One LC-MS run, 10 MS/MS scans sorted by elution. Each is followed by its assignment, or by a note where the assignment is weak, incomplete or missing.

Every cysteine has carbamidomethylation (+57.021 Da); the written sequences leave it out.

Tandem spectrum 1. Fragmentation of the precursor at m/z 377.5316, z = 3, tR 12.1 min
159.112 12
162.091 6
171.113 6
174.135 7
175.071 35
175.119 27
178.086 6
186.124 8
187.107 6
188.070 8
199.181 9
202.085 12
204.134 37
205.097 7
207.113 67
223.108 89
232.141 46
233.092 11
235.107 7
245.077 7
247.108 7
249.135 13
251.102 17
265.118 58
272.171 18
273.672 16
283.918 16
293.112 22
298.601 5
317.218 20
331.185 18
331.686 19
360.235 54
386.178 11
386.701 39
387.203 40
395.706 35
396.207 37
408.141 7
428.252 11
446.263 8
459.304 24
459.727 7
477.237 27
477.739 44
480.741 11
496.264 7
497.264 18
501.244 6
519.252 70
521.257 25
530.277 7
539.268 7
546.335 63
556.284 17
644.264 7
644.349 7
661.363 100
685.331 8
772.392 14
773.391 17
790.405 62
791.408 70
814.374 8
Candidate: AVRNDEELGK, likely, 80%; or something else, long shot, 20%
Ion assignments: 159.11: y3^2; 171.11: b2; 186.12: y2-H2O; 187.11: y2-NH3; 204.13: y2; 317.22: y3; 428.25: y4-H2O; 446.26: y4; 480.74: y8^2; 530.28: y9^2; 556.28: b5; 685.33: b6; 814.37: b7

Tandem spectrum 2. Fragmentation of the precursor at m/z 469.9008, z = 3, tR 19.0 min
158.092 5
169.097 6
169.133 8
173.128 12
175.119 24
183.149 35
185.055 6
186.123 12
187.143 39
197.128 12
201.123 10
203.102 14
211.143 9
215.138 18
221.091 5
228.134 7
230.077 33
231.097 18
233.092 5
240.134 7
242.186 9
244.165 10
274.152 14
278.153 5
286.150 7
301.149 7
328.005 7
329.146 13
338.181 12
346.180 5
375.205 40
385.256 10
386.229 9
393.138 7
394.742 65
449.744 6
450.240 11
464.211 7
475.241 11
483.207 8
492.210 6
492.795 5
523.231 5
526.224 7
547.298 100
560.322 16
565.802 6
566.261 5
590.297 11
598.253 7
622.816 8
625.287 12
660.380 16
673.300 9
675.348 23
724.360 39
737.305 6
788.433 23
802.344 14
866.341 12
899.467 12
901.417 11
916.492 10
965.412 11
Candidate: YNN(deam)VQLDGKPMK, toss-up, 60%; or YN(deam)NVQLDGKPMK, toss-up, 40%
Same sequence; the site is what is uncertain.
Ion assignments (best match): 278.15: y2; 301.15: internal DGK; 329.15: internal NN(deam)V; 338.18: y6^2; 375.21: y3; 393.14: b3; 449.74: y8-H2O^2; 450.24: y8-NH3^2; 464.21: a4; 492.21: b4; 560.32: y5; 565.80: y10^2; 622.82: y11^2; 675.35: y6; 788.43: y7; 899.47: y8-NH3; 916.49: y8

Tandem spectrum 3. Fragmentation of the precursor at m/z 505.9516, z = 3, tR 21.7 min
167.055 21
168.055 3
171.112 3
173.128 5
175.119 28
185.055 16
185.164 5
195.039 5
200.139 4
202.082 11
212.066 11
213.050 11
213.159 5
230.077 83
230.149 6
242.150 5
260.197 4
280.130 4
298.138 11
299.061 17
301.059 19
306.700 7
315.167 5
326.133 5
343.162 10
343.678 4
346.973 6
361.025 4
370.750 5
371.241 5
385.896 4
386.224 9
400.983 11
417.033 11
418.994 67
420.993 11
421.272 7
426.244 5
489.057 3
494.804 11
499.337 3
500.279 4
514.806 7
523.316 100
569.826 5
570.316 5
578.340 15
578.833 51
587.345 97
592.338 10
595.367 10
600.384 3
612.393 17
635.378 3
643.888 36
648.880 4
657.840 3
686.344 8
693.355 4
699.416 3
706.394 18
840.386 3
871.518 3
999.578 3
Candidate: DNIQGFTKPAIRR, likely, 75%; or something else, long shot, 25%
Ion assignments: 175.12: y1; 202.08: a2; 212.07: b2-H2O; 213.05: b2-NH3; 230.08: b2; 230.15: internal TK; 242.15: internal IQ; 306.70: y5^2; 315.17: a3; 326.13: b3-NH3; 343.16: b3; 370.75: y6^2; 421.27: y7^2; 494.80: y8^2; 500.28: precursor-NH3^3; 514.81: y9-NH3^2; 523.32: y9^2; 578.34: y10-H2O^2; 578.83: y10-NH3^2; 587.35: y10^2; 595.37: y5-NH3; 612.39: y5; 635.38: y11-NH3^2; 643.89: y11^2

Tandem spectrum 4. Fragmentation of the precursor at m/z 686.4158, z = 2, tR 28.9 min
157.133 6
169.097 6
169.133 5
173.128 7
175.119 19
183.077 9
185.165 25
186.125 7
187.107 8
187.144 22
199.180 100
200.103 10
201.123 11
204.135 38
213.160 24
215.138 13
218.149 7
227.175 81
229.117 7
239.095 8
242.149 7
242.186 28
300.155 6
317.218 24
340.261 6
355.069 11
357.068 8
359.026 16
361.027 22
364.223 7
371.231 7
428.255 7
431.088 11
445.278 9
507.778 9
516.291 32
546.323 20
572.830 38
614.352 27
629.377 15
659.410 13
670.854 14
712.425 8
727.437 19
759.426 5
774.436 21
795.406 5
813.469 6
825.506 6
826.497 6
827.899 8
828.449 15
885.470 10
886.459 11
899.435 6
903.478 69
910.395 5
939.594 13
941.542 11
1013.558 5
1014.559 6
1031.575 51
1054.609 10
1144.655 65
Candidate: IILKEDITQLGK via the M+1 peak, near certain, 99%
Ion assignments: 186.13: y2-H2O; 187.11: y2-NH3; 187.14: internal IT-CO; 199.18: a2; 201.12: internal DI-CO; 204.14: y2; 215.14: internal IT; 227.18: b2; 229.12: internal DI; 242.15: internal QL; 242.19: internal LK; 317.22: y3; 340.26: b3; 371.23: internal LKE; 428.26: y4-NH3; 445.28: y4; 507.78: y9-NH3^2; 516.29: y9^2; 546.32: y5; 572.83: y10^2; 629.38: y11^2; 659.41: y6; 712.43: b6; 774.44: y7; 825.51: b7; 885.47: y8-H2O; 886.46: y8-NH3; 903.48: y8; 1013.56: y9-H2O; 1014.56: y9-H2O iso1; 1031.58: y9; 1054.61: b9; 1144.66: y10

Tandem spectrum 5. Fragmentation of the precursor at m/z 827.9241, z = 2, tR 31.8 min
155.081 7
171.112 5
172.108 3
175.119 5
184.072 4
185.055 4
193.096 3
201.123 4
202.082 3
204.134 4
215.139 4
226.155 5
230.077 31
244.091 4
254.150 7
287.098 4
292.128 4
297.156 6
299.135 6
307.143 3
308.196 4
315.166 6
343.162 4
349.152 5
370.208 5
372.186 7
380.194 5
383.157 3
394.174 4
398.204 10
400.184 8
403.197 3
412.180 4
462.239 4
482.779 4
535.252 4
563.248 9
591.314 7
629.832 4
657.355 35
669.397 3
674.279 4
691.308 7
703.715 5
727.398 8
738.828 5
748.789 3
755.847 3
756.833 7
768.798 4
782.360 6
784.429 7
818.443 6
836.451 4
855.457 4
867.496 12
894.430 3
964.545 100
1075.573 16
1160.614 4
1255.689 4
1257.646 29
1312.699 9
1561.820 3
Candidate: NN(deam)IGYQPPIPADQVK, likely, 80%; or N(deam)NIGYQPPIPADQVK, long shot, 20%
Same sequence; the site is what is uncertain.
Ion assignments (best match): 171.11: internal IG; 202.08: a2; 230.08: b2; 292.13: internal YQ; 308.20: internal PPI; 315.17: a3; 343.16: b3; 349.15: internal GYQ; 372.19: a4; 383.16: b4-NH3; 400.18: b4; 462.24: internal IGYQ; 482.78: y9^2; 535.25: a5; 563.25: b5; 591.31: internal PPIPAD; 657.36: y6; 674.28: b6-NH3; 691.31: b6; 867.50: y8; 964.55: y9; 1075.57: y10-NH3; 1312.70: y12

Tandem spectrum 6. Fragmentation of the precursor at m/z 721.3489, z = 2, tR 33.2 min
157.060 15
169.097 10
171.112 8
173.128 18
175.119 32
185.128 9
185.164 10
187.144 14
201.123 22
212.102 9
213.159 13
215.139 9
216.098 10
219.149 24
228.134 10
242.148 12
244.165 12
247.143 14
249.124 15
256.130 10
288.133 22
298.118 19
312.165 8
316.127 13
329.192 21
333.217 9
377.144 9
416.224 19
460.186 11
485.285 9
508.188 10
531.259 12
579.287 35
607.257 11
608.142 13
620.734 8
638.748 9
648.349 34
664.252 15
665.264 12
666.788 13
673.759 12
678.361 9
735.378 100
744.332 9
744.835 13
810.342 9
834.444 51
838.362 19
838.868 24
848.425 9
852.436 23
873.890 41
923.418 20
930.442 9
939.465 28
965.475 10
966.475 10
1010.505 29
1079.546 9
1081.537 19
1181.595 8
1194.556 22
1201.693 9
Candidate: VFDNMVGVYSPGR via the M+1 peak, near certain, 99%
Ion assignments: 175.12: y1; 219.15: a2; 247.14: b2; 312.17: y3-NH3; 329.19: y3; 377.14: internal FDN; 416.22: y4; 460.19: internal DNMV; 508.19: internal FDNM; 531.26: y10-H2O^2; 579.29: y5; 607.26: b5; 678.36: y6; 735.38: y7; 834.44: y8; 965.48: y9; 966.48: y9 iso1; 1194.56: y11

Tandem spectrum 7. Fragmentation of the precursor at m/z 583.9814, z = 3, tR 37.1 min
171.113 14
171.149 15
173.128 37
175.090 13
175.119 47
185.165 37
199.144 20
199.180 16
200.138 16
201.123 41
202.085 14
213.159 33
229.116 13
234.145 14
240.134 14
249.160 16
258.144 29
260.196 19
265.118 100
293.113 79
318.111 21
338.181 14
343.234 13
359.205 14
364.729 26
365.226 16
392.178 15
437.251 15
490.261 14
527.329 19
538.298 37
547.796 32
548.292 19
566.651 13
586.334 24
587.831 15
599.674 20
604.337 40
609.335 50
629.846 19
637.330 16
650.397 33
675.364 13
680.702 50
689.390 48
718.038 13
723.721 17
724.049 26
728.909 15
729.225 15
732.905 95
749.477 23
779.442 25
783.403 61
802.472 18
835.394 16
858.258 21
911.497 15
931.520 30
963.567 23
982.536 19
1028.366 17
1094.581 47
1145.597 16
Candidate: YEVVLYAKPFAYASK via the M+1 peak, near certain, 99%
Ion assignments: 234.15: y2; 265.12: a2; 293.11: b2; 392.18: b3; 604.34: b5; 629.85: y11^2; 728.91: y13^2; 783.40: y7; 911.50: y8; 982.54: y9; 1145.60: y10

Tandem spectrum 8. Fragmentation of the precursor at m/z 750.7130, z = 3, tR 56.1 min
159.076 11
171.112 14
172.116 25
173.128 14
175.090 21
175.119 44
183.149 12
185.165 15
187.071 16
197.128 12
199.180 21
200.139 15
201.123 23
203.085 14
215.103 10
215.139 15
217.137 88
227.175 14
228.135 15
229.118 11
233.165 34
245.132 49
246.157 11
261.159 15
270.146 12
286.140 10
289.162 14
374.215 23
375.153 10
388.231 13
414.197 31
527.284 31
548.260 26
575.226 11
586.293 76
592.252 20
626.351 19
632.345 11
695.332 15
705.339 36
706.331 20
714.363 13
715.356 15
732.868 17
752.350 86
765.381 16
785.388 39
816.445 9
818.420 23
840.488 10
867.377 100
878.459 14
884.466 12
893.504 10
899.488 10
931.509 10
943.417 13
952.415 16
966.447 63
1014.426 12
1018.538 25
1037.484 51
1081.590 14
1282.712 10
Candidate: DAINIVLTASDVAVDGFCVNR via the M+1 peak, near certain, 99%
Ion assignments: 159.08: a2; 175.12: y1; 187.07: b2; 286.14: internal DVA; 289.16: y2; 375.15: internal TASD; 388.23: y3; 414.20: b4; 527.28: b5; 548.26: y4; 626.35: b6; 695.33: y5; 752.35: y6; 840.49: b8; 867.38: y7; 893.50: b9-H2O; 966.45: y8; 1037.48: y9

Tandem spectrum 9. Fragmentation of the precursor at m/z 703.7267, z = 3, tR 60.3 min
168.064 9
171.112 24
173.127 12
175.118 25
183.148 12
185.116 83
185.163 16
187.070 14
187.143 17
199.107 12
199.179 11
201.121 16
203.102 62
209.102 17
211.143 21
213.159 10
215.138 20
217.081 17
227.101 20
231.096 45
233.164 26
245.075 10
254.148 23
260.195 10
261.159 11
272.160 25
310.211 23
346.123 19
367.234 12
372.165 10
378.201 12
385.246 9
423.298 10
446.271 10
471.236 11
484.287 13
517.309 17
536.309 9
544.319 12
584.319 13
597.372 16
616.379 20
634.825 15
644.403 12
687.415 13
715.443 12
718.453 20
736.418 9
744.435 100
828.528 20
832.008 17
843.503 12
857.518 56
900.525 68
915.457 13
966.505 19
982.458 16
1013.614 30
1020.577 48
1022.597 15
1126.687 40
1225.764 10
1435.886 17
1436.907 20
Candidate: TEDTPEPLVLLGFVLHVTK via the M+1 peak, near certain, 98%
Ion assignments: 203.10: a2; 231.10: b2; 310.21: internal PLV; 346.12: b3; 423.30: internal PLVL; 484.29: y4; 536.31: internal PEPLV; 597.37: y5; 718.45: y13^2; 843.50: y7; 900.53: y8; 982.46: b9; 1013.61: y9; 1126.69: y10; 1225.76: y11; 1435.89: y13

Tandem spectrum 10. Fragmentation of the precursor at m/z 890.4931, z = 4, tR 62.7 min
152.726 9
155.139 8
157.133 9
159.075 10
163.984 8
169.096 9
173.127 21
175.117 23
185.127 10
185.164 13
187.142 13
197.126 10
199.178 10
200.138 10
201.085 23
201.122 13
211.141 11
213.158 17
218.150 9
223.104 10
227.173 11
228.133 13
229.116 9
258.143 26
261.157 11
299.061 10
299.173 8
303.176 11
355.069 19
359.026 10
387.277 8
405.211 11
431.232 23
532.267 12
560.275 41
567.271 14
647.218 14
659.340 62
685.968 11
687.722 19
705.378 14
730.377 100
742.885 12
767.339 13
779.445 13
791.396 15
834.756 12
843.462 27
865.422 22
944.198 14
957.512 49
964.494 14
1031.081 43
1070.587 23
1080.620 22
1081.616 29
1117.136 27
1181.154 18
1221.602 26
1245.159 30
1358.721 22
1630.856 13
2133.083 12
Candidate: none found

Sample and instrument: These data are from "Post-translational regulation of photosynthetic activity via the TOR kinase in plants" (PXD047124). Source species: Nicotiana benthamiana. Recorded for this sample: material: leaf; treatment: AZD-8055 (TOR inhibitor); dose: 10 µM. The peptides result from digestion with trypsin. Mass spectrometer Q Exactive, fragmentation HCD.